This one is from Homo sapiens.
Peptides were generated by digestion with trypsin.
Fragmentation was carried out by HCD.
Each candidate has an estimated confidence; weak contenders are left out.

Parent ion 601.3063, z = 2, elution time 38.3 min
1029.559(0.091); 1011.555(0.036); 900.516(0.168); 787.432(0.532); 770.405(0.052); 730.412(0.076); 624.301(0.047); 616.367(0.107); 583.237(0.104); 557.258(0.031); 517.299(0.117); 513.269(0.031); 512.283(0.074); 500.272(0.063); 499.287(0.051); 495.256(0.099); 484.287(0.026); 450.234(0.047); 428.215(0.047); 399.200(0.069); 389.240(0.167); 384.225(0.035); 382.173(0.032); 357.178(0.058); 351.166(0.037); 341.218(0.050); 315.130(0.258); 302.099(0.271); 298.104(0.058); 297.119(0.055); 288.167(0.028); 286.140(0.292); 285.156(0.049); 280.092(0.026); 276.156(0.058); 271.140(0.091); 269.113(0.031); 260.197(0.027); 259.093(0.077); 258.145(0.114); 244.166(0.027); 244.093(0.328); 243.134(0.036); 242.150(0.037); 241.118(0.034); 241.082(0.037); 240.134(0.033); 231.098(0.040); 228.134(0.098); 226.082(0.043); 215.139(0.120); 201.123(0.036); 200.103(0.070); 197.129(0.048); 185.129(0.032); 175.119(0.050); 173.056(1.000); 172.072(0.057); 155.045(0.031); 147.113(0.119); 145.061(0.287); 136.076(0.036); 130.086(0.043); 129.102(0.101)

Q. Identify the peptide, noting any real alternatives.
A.
  [Carbamyl]-EEIGNVQLEK (99%)

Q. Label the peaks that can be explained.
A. y1-H2O at 129.10, y1-NH3 at 130.09, a1 at 145.06, y1 at 147.11, internal GN at 172.07, b1 at 173.06, internal EI-CO at 215.14, internal VQ at 228.13, internal QL at 242.15, internal EI at 243.13, y2-H2O at 258.15, internal GNV at 271.14, y2 at 276.16, internal IGN at 285.16, b2 at 302.10, internal VQL at 341.22, internal IGNV at 384.23, y3 at 389.24, internal GNVQ at 399.20, y4-H2O at 499.29, y4-NH3 at 500.27, y4 at 517.30, y5 at 616.37, y6 at 730.41, y7-NH3 at 770.41, y7 at 787.43, y8 at 900.52, y9-H2O at 1011.56, y9 at 1029.56

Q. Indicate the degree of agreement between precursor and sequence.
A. A theoretical m/z of 601.3066 puts the error at -0.5 ppm.

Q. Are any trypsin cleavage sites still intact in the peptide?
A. There are none.